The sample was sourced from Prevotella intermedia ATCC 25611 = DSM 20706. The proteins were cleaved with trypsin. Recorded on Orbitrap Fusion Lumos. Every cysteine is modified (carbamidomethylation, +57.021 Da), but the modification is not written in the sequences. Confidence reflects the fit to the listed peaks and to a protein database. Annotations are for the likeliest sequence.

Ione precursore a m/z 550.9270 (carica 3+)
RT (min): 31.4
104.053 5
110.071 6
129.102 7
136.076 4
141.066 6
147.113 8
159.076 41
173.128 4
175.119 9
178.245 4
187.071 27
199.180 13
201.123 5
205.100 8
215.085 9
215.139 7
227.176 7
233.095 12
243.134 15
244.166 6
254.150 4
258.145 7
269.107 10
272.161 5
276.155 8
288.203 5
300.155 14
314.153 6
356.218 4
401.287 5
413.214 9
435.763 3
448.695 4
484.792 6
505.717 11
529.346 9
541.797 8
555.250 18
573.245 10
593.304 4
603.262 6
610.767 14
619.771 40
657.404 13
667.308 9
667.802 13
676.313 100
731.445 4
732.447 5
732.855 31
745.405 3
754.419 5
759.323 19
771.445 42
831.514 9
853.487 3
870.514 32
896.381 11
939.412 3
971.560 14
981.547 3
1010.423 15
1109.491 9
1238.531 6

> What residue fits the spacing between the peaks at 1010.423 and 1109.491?
gap=99.068; residue=valine (V); residue mass=99.068

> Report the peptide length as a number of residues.
It has 13 residues.

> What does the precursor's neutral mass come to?
Taking the proton mass 1.00728 off the m/z and then multiplying by 3 gives 1649.759 Da.

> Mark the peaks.
147.113	y1
276.155	y2
413.214	y3
573.245	y4
759.323	y5
896.381	y6
448.695	y6^2
1010.423	y7
505.717	y7^2
1109.491	y8
555.250	y8^2
1238.531	y9
619.771	y9^2
676.313	y10^2
732.855	y11^2
187.071	b2
300.155	b3
129.102	y1-H2O
258.145	y2-H2O
610.767	y9-H2O^2
667.308	y10-H2O^2
667.802	y10-NH3^2
159.076	a2
272.161	a3
199.180	int. IL-CO
215.139	int. LE-CO
227.176	int. IL
243.134	int. LE
356.218	int. ILE
110.071	imm H

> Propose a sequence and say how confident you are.
DAILEVNHWCHEK (confidence 99%)
Further peaks fit a co-eluting peptide: MTVNQQLIR [z=2] - y1 175.119, b2 233.095, y2 288.203, y3 401.287, y4 529.346, y5 657.404, y6 771.445, y7 870.514, y8 971.560